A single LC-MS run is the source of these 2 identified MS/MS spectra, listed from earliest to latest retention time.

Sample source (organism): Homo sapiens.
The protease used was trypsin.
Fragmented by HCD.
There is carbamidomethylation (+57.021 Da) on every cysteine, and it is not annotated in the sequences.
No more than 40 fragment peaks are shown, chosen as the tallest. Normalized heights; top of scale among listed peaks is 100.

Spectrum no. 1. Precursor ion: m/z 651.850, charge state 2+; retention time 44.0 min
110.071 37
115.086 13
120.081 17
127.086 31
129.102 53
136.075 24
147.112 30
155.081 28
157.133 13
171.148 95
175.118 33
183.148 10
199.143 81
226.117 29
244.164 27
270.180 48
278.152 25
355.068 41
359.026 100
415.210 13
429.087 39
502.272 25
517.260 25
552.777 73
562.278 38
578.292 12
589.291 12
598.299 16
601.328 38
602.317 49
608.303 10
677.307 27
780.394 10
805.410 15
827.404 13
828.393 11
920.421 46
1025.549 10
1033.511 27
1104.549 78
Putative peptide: VVALDKN(deam)FHMK - good, 90%
Mods: deamidation on N7
Monoisotopic mass: 1301.6802 Da
Share of listed intensity explained: 58%
Observed mass: 1301.685 Da
Marked peaks: 147.112 -> y1, 278.152 -> y2, 415.210 -> y3, 562.278 -> y4, 677.307 -> y5, 920.421 -> y7, 1033.511 -> y8, 517.260 -> y8++, 1104.549 -> y9, 552.777 -> y9++, 602.317 -> y10++, 199.143 -> b2, 270.180 -> b3, 1025.549 -> b9, 129.102 -> y1-H2O, 171.148 -> a2, 110.071 -> imm. H, 120.081 -> imm. F

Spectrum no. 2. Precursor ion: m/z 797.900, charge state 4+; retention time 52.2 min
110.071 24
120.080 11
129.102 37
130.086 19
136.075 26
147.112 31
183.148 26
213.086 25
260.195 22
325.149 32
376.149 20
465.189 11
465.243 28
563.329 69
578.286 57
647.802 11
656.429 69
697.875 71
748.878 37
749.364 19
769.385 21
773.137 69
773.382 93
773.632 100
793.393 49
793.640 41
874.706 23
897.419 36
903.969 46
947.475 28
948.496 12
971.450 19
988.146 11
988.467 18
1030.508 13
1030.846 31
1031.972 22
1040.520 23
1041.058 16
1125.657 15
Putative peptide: (ac)-GKDEAMAIGGHWSPSLDGPDPEKDPSVLIK - good, 90%
Mods: acetylation on the N-terminus
Monoisotopic mass: 3187.5496 Da
Share of listed intensity explained: 71%
Observed mass: 3187.571 Da
Marked peaks: 147.112 -> y1, 260.195 -> y2, 656.429 -> y6, 1125.657 -> y10, 563.329 -> y10++, 697.875 -> y13++, 903.969 -> y17++, 947.475 -> y18++, 1040.520 -> y19++, 1030.508 -> y29+++, 773.137 -> y29++++, 129.102 -> y1-H2O, 130.086 -> y1-NH3, 325.149 -> b3-H2O, 897.419 -> b9-H2O, 793.393 -> p-H2O++++, 793.640 -> p-NH3++++, 213.086 -> internal-PD, 110.071 -> imm. H, 773.382 -> y29++++ iso1, 773.632 -> y29++++ iso2, 1030.846 -> y29+++ iso1